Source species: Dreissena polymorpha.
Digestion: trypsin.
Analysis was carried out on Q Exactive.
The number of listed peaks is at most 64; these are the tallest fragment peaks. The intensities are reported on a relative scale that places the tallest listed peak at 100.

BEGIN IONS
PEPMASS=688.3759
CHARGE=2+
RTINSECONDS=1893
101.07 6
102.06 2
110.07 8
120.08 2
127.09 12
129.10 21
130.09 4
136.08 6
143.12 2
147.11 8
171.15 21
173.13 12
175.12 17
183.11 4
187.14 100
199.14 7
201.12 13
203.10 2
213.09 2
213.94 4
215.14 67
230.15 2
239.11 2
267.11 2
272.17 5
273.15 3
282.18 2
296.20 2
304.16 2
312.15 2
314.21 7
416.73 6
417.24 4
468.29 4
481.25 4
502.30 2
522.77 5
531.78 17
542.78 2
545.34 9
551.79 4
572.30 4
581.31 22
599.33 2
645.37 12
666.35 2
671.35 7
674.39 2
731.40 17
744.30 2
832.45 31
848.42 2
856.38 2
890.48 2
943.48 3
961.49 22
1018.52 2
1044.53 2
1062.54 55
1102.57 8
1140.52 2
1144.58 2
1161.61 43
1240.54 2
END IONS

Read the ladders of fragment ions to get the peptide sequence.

The precursor, m/z 688.3759 with charge state 2+, has neutral mass 1374.737 Da.

y ions, from the C-terminus, starting at water plus a proton (19.018):
y1 175.12: +156.10 = R
y2 304.16: +129.04 = E
y4 545.34: +241.18 = a gap, perhaps K + L/I
y5 674.39: +129.05 = E
y6 731.40: +57.01 = G
y7 832.45: +101.05 = T
y8 961.49: +129.04 = E
y9 1062.54: +101.05 = T
y10 1161.61: +99.07 = V
What is left from the last y ion to MH+: 214.13 = a gap, perhaps L/I + T

b series, read from the N-terminus, starting from a proton (1.007):
b2 215.14: +214.13 = a gap, perhaps L/I + T
b3 314.21: +99.07 = V

Together the steps give [214.13]VTETGE[241.18]ER, with each open stretch written as its mass.

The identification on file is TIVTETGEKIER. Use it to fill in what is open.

214.13 = TI (calculated 214.132)
241.18 = KI (calculated 241.179)
Its calculated mass is 1374.735 Da, and the precursor gives 1374.737.

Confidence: 0.99
Identified fragments: 175.12 y1+ | 304.16 y2+ | 545.34 y4+ | 674.39 y5+ | 731.40 y6+ | 832.45 y7+ | 416.73 y7++ | 961.49 y8+ | 481.25 y8++ | 1062.54 y9+ | 531.78 y9++ | 1161.61 y10+ | 581.31 y10++ | 215.14 b2+ | 314.21 b3+ | 1044.53 y9-H2O+ | 522.77 y9-H2O++ | 1144.58 y10-NH3+ | 572.30 y10-H2O++ | 296.20 b3-H2O+ | 187.14 a2+ | 173.13 VT-CO internal | 183.11 VT-H2O internal | 201.12 VT internal | 102.06 imm. E